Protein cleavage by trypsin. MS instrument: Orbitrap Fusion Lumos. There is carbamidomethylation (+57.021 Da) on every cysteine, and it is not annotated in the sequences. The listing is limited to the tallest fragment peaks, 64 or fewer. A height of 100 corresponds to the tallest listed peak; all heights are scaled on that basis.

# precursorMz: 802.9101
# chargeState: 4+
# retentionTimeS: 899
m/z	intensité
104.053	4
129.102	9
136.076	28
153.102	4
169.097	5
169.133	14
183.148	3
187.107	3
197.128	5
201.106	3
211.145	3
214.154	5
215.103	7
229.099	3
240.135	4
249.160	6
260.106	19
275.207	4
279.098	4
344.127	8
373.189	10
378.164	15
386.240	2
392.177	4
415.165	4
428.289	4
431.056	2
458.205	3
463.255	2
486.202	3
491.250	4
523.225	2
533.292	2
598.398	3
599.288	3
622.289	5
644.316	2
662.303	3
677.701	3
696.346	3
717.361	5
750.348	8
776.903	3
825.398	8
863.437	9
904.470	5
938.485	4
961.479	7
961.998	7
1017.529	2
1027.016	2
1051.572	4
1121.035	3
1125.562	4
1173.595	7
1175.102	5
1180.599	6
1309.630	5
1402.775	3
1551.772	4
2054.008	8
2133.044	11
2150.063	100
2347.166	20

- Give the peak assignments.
  104.05 -> M immonium; 129.10 -> y1-H2O+; 136.08 -> Y immonium; 169.13 -> int PV-CO; 183.15 -> int LP-CO; 187.11 -> a2+; 197.13 -> int PV; 201.11 -> int PM-CO; 211.15 -> int LP; 215.10 -> b2+; 229.10 -> int PM; 260.11 -> int MQ; 275.21 -> y2+; 279.10 -> int DY; 344.13 -> int PMD; 373.19 -> int IMQ; 378.16 -> b3+; 386.24 -> y3-H2O+; 415.17 -> int PMDA; 463.26 -> a4+; 486.20 -> int PMDAA; 491.25 -> b4+; 523.23 -> int DYIM; 533.29 -> y4+; 599.29 -> int PMDAAL; 622.29 -> b5+; 696.35 -> y5+; 717.36 -> y18+++; 750.35 -> b6+; 825.40 -> y6+; 863.44 -> b7+; 938.49 -> y7+; 961.48 -> y16++; 1027.02 -> y17++; 1051.57 -> y8+; 1173.60 -> y20++; 1180.60 -> y9+; 1309.63 -> y10+; 1551.77 -> y12+; 2133.04 -> y18-NH3+; 2150.06 -> y18+

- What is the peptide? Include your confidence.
  VDYIMQLPVPMDAALNKEELLEYEEKK
Estimated probability: 0.99

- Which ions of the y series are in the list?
  y2, y4, y5, y6, y7, y8, y9, y10, y12, y16, y17, y18 and y20.

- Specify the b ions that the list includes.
  b2, b3, b4, b5, b6 and b7.

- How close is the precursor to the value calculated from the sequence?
  By calculation the m/z is 802.9094, which means an error of +0.9 ppm.